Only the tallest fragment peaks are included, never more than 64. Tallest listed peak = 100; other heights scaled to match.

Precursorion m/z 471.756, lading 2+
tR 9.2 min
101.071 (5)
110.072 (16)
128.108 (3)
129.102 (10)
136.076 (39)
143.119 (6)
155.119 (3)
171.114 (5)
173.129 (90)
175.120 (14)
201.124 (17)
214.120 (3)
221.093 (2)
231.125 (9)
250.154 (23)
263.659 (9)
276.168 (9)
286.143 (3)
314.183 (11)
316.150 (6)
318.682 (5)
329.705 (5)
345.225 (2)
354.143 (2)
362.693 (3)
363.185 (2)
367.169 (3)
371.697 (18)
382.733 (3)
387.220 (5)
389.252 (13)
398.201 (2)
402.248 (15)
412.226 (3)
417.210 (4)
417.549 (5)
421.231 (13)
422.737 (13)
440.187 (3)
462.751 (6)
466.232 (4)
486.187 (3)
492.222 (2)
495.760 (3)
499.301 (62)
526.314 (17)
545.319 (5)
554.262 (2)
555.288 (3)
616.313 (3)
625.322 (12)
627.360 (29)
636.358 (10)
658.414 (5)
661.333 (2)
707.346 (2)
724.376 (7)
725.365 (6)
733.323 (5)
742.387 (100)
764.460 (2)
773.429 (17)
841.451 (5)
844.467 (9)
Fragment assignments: y6 at 742.387; a2 at 173.129; y5 at 627.360; y6++ at 371.697; b2 at 201.124; y4 at 526.314; H immonium at 110.072; y1 at 175.120; y3 at 389.252; y7++ at 421.231; y5++ at 314.183; y4++ at 263.659; y2 at 276.168; y6-H2O at 724.376; p-H2O++ at 462.751; b3 at 316.150; y6-NH3 at 725.365; y7 at 841.451; y7-H2O++ at 412.226; y6-H2O++ at 362.693; y6-NH3++ at 363.185; b5 at 554.262; internal DTH at 354.143
ID: TVDTHITR
Assignment confidence: near certain
Mods: none
Matched intensity: 55%
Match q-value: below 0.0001
Precursor neutral mass: 941.497 Da
Order not shown by the fragments: none

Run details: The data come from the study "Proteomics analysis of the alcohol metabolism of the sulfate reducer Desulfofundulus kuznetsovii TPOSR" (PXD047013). The sample material stems from Desulfofundulus sp. TPOSR. The sample: strain: TPOSR (DSM 110707); genome: GCF_011393055.1; material: cells; treatment: lactate (20 mM) as electron donor; time: mid-exponential phase. Proteolysis: trypsin. Instrument: Orbitrap Exploris 480; fragmentation: HCD.